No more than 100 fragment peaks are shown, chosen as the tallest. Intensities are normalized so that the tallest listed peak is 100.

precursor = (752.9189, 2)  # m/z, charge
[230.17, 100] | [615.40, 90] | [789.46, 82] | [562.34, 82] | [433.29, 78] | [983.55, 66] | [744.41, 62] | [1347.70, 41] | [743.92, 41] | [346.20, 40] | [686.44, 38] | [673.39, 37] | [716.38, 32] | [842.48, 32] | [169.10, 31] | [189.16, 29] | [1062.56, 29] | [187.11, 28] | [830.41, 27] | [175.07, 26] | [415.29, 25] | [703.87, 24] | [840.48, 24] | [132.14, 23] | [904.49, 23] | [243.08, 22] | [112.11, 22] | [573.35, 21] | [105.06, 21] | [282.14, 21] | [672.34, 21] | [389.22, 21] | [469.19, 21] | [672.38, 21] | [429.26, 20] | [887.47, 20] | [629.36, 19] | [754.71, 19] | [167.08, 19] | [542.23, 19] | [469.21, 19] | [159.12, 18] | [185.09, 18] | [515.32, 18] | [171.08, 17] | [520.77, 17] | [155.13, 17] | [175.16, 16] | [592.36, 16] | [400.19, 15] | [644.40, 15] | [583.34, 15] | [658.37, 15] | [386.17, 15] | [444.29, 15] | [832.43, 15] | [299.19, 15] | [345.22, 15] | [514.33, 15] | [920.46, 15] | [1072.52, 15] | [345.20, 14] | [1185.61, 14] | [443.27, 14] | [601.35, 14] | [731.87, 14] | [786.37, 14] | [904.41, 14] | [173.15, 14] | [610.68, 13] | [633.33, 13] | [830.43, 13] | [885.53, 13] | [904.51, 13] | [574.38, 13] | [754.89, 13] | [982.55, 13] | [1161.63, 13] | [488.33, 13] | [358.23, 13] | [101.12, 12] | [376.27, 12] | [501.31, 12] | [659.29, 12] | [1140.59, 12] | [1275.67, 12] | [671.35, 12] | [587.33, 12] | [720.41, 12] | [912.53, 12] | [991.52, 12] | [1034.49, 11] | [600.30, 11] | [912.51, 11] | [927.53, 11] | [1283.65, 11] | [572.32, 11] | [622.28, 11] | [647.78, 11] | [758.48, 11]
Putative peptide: (tmt)-NVASDNIEGK(tmt)
Confidence in the match: high, 99%
Modifications: a TMT 6/10/11-plex tag on the N-terminus and a TMT 6/10/11-plex tag on K10 | Molecular formula: C58[13C]8H111N15[15N]2O22 | Monoisotopic mass: 1503.8299 Da | Error: -4.4 ppm | Share of listed intensity explained: 33% | Backbone bonds with an ion: 9 of 9 | Precursor neutral mass: 1503.823 Da | Order not fixed by the main ion series: none
Peaks accounted for: intact tag at 230.17; y1 at 376.27; a2 at 415.29; y2 at 433.29; b2 at 443.27; b3 at 514.33; y3 at 562.34; y9-H2O++ at 572.32; a4 at 573.35; b4-H2O at 583.34; b4 at 601.35; b5 at 716.38; precursor-H2O++ at 743.92; precursor-NH3++ at 744.41; y5 at 789.46; b6 at 830.41; y6-NH3 at 887.47; y6 at 904.49; y7 at 991.52; y8 at 1062.56; y9 at 1161.63

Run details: The study profiles the proteins of extracellular vesicles isolated from the culture medium of the microalga Haematococcus pluvialis at three growth stages (green vegetative motile, green nonmotile, red nonmotile cyst), grown under high light and sodium acetate stress. Two biological replicates per stage were TMT-labelled, pooled, and fractionated by HPLC before LC-MS/MS. Conditions of this sample: organism: Haematococcus pluvialis; material: extracellular vesicles from culture medium; treatment: high light (350 µmol/m2/s) and sodium acetate (45 mM) stress; extract: exosome protein extraction kit, tryptic peptides; method: TMT labelling, HPLC fractionation, LC-MS/MS. Enzyme: trypsin.